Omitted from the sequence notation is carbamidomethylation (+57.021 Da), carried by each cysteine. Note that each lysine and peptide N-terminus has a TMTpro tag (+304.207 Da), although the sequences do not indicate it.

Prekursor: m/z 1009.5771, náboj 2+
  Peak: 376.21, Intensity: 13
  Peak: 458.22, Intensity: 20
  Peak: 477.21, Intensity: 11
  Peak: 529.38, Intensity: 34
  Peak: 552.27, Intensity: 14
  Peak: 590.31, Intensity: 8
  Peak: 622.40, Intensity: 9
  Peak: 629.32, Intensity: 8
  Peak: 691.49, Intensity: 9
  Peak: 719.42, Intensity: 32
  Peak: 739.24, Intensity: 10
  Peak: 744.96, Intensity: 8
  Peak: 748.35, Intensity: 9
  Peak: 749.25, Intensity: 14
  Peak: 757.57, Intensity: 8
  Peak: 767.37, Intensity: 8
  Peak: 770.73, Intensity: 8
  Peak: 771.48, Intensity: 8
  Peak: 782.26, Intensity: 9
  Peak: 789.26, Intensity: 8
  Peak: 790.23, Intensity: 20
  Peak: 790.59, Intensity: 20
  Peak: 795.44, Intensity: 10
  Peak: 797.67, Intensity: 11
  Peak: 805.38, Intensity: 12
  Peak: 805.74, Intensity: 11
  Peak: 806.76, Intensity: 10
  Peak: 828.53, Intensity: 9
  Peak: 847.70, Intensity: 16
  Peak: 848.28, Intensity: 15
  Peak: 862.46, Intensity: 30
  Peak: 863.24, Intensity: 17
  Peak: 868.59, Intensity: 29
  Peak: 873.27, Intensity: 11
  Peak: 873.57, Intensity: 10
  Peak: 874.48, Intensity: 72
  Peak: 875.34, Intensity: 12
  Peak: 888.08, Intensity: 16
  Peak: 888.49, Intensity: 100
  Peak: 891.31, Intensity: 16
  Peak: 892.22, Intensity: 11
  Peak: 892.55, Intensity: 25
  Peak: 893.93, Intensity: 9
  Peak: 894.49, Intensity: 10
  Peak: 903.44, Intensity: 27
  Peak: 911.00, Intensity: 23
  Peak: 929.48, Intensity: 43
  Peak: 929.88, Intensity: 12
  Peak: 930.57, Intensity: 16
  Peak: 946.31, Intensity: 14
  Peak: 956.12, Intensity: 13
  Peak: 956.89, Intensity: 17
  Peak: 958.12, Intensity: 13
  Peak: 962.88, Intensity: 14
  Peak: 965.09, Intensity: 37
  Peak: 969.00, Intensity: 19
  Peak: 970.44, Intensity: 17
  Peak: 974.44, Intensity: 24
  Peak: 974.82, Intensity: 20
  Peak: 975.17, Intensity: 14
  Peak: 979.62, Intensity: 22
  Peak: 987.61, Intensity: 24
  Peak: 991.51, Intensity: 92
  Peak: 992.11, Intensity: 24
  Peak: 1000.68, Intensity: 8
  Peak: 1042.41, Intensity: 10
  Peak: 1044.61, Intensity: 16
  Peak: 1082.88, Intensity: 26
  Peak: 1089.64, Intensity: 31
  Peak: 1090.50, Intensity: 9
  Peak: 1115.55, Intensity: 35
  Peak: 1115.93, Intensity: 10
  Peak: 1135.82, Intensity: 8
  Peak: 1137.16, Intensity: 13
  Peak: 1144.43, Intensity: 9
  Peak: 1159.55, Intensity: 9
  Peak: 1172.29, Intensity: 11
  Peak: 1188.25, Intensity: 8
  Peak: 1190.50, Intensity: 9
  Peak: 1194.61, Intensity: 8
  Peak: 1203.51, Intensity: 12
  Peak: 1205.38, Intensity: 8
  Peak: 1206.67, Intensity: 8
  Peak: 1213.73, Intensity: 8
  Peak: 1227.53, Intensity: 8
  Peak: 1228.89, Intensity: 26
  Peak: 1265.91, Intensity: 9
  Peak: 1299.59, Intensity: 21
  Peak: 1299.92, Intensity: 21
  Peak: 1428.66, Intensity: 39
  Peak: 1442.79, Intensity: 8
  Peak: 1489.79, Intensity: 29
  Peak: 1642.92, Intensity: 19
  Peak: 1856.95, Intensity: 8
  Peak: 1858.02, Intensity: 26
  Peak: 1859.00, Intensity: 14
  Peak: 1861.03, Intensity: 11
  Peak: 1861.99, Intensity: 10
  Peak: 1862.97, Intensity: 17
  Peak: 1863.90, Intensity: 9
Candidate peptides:
1. ATLEAIADTALDALAVR: 0.99
Modified residues: only the fixed ones
Chemical formula: C82[13C]7H153N21[15N]2O29
Matched intensity: 27%
Backbone bonds with an ion: 12 of 16
From protein: Transcriptional regulator, TetR family (KY5_0856, A0A291Q326)
Species: Streptomyces formicae
Stretches of unproven order: L11-D12, L14-R17
Explained peaks: [(929.48, "y9"), (1428.66, "y14"), (1115.55, "y11"), (529.38, "y5"), (719.42, "b4"), (1089.64, "b8"), (1489.79, "b12"), (903.44, "b6"), (974.44, "b7"), (1299.59, "y13"), (790.59, "b5"), (458.22, "y4"), (1642.92, "y16"), (1044.61, "y10"), (376.21, "b1"), (477.21, "b2"), (828.53, "y8"), (691.49, "a4"), (1190.50, "b9"), (1090.50, "b8 isotope"), (771.48, "y15^2+"), (590.31, "b3"), (757.57, "y7"), (1000.68, "precursor-H2O^2+")]

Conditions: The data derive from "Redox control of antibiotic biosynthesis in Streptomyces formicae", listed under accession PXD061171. This one is from Streptomyces formicae. The sample: material: whole-cell biomass; medium: SFM agar; time: 5 days growth. Peptides were generated by digestion with trypsin. Data were collected with CID fragmentation on Orbitrap Eclipse. Fragment tolerance: 0.5 m/z.